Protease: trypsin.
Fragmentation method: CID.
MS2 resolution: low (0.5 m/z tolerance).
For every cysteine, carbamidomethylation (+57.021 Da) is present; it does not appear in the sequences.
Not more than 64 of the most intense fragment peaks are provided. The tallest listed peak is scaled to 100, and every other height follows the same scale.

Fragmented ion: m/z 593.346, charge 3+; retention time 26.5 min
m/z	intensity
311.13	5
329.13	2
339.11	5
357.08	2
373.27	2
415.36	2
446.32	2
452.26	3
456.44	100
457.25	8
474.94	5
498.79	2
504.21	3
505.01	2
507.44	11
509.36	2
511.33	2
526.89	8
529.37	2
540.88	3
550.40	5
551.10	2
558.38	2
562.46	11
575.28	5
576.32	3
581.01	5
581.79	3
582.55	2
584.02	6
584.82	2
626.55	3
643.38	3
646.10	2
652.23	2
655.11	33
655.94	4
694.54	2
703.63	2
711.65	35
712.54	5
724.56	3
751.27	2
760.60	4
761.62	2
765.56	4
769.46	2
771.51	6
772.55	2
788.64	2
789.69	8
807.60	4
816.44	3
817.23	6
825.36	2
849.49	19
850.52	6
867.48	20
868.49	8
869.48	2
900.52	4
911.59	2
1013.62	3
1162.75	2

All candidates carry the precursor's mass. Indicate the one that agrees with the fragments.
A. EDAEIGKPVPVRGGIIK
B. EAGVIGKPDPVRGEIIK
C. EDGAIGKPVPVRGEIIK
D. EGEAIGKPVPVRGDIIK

Answer: B
Matched b and y ions stand at 8 for A, 15 for B, 7 for C and 6 for D.

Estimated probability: 0.99
Labelled peaks: y(8)^2+ 456.44 | y(14)^3+ or b(15)^3+ 507.44 | y(10)^2+ 562.46 | b(7) or y(12)^2+ 655.11 | y(13)^2+ 711.65 | y(15)^2+ 789.69 | b(9) 867.48 | b(9) iso1 868.49